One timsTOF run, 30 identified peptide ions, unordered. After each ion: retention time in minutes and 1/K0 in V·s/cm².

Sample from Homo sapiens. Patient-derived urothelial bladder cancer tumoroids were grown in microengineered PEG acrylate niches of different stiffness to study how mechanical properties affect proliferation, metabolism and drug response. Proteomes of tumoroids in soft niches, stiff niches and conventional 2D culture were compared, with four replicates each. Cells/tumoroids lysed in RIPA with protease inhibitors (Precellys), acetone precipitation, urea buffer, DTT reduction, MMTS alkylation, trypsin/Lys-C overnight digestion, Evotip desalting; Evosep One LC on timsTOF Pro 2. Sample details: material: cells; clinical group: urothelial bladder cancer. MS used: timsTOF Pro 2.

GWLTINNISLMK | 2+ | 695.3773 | 39.0 min | 0.967
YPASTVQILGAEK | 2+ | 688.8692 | 26.0 min | 0.944
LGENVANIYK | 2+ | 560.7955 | 21.0 min | 0.843
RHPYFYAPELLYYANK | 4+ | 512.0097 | 33.3 min | 0.802
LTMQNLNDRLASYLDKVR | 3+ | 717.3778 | 35.0 min | 0.919
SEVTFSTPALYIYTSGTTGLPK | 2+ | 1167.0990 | 39.8 min | 1.240
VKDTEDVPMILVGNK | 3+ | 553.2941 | 28.6 min | 0.807
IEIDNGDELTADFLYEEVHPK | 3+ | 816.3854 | 38.0 min | 1.034
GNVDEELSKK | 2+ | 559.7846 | 8.2 min | 0.853
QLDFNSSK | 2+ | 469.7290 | 13.5 min | 0.792
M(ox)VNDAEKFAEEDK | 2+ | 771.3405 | 12.6 min | 0.982
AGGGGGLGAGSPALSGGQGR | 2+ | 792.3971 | 15.5 min | 0.976
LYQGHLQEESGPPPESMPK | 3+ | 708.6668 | 17.7 min | 0.839
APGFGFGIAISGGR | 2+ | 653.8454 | 35.1 min | 0.936
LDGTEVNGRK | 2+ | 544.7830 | 6.4 min | 0.844
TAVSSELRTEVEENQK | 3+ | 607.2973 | 17.1 min | 0.857
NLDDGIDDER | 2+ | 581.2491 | 14.3 min | 0.870
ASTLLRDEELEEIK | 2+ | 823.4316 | 24.8 min | 1.065
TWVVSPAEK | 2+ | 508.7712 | 20.1 min | 0.820
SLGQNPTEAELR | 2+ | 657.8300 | 16.7 min | 0.922
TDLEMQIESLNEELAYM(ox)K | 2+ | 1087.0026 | 39.6 min | 1.192
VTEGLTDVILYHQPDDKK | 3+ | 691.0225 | 27.4 min | 0.916
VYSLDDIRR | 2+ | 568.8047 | 19.2 min | 0.875
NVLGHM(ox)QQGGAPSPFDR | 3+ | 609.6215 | 18.1 min | 0.774
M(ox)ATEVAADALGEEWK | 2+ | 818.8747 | 29.4 min | 1.013
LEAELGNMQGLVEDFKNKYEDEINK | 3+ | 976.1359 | 38.9 min | 1.024
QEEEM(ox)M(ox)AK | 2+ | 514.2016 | 4.2 min | 0.797
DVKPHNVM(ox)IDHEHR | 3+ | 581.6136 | 6.8 min | 0.848
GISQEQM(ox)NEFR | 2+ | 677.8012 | 13.3 min | 0.935
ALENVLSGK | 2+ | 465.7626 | 20.9 min | 0.779